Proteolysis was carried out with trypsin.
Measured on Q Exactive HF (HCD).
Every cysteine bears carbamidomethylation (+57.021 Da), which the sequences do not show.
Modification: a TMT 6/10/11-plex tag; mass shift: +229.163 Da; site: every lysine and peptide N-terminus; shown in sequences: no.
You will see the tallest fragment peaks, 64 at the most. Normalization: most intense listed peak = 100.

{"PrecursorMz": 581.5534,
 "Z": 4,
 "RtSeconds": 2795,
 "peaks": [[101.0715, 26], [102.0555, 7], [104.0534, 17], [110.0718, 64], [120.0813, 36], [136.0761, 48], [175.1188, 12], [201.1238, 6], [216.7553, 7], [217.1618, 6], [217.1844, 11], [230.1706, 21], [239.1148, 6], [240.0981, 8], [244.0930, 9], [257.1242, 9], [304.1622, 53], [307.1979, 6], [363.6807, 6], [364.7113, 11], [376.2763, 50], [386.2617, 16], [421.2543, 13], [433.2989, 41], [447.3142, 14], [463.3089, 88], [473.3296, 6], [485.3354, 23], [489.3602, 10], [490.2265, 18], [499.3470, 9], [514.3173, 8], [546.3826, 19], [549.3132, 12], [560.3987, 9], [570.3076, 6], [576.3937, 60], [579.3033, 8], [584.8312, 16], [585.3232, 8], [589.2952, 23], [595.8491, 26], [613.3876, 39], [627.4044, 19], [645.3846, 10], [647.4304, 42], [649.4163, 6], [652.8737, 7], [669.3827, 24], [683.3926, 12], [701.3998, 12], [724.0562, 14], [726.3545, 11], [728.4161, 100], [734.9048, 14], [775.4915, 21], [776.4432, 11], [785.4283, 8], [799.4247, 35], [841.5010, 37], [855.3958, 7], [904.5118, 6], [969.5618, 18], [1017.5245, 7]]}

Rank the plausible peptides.
VLRPGGAFYFMEHVADER (near certain)

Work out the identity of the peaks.
y1 (175.1188), y2 (304.1622), y4 (490.2265), y5 (589.2952), y6 (726.3545), y6^2 (363.6807), y7 (855.3958), b8^2 (514.3173), b9^2 (595.8491), b10^2 (669.3827), b11^2 (734.9048), b12^2 (799.4247), E immonium (102.0555), M immonium (104.0534), H immonium (110.0718), F immonium (120.0813), Y immonium (136.0761), whole tag (230.1706)
Looks chimeric with: GVVQDLQQAISK, 3+, precursor 582.02. Ions: y1 (376.2763), b2 (386.2617), y2 (463.3089), y3 (576.3937), b4 (613.3876), y4 (647.4304), b5 (728.4161), y5 (775.4915), b6 (841.5010), b7 (969.5618)